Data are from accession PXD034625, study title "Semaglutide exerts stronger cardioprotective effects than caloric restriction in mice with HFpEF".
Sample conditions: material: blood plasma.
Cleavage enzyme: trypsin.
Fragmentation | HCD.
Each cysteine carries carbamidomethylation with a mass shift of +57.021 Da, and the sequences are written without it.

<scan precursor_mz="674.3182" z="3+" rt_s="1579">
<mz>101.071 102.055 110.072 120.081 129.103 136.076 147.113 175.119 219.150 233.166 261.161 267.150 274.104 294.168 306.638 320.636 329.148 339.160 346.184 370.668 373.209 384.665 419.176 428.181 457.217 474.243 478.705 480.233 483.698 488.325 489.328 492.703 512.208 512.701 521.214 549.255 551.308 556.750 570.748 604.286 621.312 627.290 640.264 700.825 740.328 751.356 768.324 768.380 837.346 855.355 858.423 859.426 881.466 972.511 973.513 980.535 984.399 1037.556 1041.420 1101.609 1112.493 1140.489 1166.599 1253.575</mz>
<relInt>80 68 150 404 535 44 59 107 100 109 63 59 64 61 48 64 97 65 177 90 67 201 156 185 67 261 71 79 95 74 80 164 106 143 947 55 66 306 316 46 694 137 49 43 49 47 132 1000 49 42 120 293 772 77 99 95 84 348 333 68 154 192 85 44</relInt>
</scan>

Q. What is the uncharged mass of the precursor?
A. Multiplying (m/z − 1.00728) by 3 gives a neutral mass of 2019.933 Da.

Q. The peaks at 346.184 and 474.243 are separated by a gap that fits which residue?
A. The interval measures 128.059 and matches glutamine (Q), residue mass 128.059.

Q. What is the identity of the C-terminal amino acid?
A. Arginine [R].

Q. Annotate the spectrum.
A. y1 +R = 175.119, y3 +GN = 346.184, y4 +Q = 474.243, y5 +F = 621.312, y6 +F = 768.380, y7 +L = 881.466, y8 +V = 980.535, y9 +G = 1037.556, y10 +E = 1166.599, b2 +HR = 294.168, b4 +GE = 480.233, b5 +C = 640.264, b5^2+ = 320.636, b6 +Q = 768.324, b6^2+ = 384.665, b7 +S = 855.355, b7^2+ = 428.181, b8 +E = 984.399, b8^2+ = 492.703, b9 +G = 1041.420, b9^2+ = 521.214, b10 +V = 1140.489, b10^2+ = 570.748, b11 +L = 1253.575, b11^2+ = 627.290, b12^2+ +F = 700.825, y4-NH3 = 457.217, y5-NH3 = 604.286, y6-NH3 = 751.356, b7-H2O = 837.346, b7-H2O^2+ = 419.176, b8-H2O^2+ = 483.698, b9-H2O^2+ = 512.208, b9-NH3^2+ = 512.701, a6 = 740.328, a10 = 1112.493, LF-CO internal = 233.166, LF internal = 261.161, SEG internal = 274.104, imm. Q = 101.071, imm. E = 102.055, imm. H = 110.072, imm. F = 120.081

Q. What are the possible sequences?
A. HRGECQSEGVLFFQGNR - firm

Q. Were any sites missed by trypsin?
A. Cleavage was missed after R2, for a total of 1.